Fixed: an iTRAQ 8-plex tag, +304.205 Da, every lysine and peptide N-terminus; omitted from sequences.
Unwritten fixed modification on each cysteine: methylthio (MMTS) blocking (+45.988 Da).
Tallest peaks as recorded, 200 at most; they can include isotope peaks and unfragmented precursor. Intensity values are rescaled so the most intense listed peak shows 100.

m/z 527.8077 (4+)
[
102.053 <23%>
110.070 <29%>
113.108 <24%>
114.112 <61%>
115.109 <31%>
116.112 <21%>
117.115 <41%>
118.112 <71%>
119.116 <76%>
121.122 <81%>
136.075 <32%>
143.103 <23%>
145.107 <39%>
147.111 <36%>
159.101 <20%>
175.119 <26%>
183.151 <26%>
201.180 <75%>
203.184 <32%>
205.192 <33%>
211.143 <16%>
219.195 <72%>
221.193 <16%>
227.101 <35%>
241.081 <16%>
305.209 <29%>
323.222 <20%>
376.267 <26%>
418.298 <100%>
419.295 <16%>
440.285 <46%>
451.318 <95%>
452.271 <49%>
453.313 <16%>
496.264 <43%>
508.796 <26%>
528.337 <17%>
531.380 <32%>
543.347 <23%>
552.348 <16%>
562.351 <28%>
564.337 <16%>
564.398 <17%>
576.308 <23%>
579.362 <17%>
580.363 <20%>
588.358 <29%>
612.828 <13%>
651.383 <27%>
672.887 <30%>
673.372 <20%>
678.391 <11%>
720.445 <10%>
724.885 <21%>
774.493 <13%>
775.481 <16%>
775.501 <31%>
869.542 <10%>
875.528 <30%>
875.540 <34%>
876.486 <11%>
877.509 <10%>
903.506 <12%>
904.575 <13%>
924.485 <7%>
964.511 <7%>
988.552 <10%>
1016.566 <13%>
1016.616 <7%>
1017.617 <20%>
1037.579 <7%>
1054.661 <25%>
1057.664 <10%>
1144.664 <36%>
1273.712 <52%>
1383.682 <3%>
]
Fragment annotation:
451.318	y(1) +K
580.363	y(2) +E
323.222	b(3)^2 +RAL
774.493	b(4) +E
903.506	b(5) +E
452.271	b(5)^2
1016.616	b(6) +L
508.796	b(6)^2
1144.664	b(7) +Q
1273.712	b(8) +E
672.887	b(9)^2 +A
562.351	y(2)-H2O
875.528	a(5)
113.108	tag reporter
114.112	tag reporter
115.109	tag reporter
116.112	tag reporter
117.115	tag reporter
118.112	tag reporter
119.116	tag reporter
121.122	tag reporter
Potential peptides: {"RALEELQEALAEK": "firm, 99%"}
Intensity explained: 38% | Bonds covered: 9 of 12 | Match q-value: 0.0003 | Protein: Protein Hook homolog 1 (HOOK1, Q9UJC3) | Position in protein: 182-194 | Organism: Homo sapiens | Precursor neutral mass: 2107.202 Da

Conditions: The sample was taken from Homo sapiens. The sample: strain: Calu-3; material: cells. The protease used was trypsin. Spectrometer: TripleTOF 5600.